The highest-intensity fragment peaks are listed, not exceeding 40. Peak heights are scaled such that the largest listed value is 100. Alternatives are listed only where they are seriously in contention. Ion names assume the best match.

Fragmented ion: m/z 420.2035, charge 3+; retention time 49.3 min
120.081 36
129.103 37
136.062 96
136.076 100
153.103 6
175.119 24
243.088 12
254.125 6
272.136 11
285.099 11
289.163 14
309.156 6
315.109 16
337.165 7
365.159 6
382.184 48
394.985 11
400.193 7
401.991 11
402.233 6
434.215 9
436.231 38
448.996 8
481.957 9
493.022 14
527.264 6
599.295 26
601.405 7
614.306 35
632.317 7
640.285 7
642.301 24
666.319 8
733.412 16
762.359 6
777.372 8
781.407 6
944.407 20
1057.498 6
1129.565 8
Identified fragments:
y1 +R: 175.119
y2 +N: 289.163
y3 +F: 436.231
y4 +Y: 599.295
y5 +Y: 762.359
y8 +NRP: 1129.565
b3 +ENR: 400.193
y2-NH3: 272.136
b3-H2O: 382.184
b5-H2O: 642.301
immonium F: 120.081
immonium Y: 136.076
Suggested sequence: ENRPYYFNR (very strong)
Bond coverage: 7 of 8; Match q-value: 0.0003; Source protein: mRNA (2'-O-methyladenosine-N(6)-)-methyltransferase (PCIF1, Q9H4Z3); Location: 57-65; Precursor neutral mass: 1257.589 Da; Residues whose order the peaks leave open: N2-R3

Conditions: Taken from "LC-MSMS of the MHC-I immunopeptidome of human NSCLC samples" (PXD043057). The origin of the sample is Homo sapiens. Conditions of this sample: material: lung tumor tissue; clinical group: non-small cell lung carcinoma; extract: MHC class I immunoprecipitation (W6/32), eluted peptides. No protease step here; the peptides were measured undigested. The spectra were recorded on orbitrap.